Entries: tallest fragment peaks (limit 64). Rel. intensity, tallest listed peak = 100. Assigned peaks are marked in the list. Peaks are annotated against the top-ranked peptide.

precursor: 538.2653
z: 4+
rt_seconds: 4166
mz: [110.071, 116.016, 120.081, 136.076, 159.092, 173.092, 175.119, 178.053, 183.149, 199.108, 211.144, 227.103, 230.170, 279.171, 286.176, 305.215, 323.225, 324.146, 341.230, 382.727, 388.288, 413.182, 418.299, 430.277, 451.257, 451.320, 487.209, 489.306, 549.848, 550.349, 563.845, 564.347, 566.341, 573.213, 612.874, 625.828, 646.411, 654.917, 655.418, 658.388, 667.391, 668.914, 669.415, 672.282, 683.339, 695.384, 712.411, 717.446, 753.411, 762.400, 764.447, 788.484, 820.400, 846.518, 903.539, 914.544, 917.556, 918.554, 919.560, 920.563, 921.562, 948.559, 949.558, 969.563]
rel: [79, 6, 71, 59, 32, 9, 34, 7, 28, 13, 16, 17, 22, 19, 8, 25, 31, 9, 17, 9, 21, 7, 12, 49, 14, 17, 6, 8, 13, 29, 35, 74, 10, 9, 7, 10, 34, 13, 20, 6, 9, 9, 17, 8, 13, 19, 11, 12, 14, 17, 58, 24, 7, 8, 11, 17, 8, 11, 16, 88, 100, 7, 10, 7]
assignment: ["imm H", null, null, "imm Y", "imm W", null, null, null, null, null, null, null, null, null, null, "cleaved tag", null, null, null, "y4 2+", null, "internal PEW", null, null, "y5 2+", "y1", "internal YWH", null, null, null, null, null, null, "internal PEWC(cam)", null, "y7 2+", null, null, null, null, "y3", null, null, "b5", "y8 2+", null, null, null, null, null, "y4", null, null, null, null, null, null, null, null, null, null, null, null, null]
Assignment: VPEWC(cam)LDYWHPSEK(tmtpro), 0.95
Modified residues: carbamidomethylation on C5 and a TMTpro tag on K14
Cleavages seen: 7 of 13

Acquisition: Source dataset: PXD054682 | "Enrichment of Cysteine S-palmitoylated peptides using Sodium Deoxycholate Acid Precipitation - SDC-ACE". Organisms in this study: Acyrthosiphon pisum and Mus musculus. The sample: material: tissue membrane protein fraction (pooled TMT mix of six tissues); tmt channels: kidney, heart, brain, liver, brown adipose tissue, white adipose tissue (2 replicates each), tissue mixture; extract: SDC-ACE enriched de-palmitoylated peptides; method: TMTpro labelling, high pH RP fractionation, Orbitrap Exploris 480, HCD; fraction: high pH fraction 05. enzyme=trypsin. The technique used to fragment the peptides was HCD.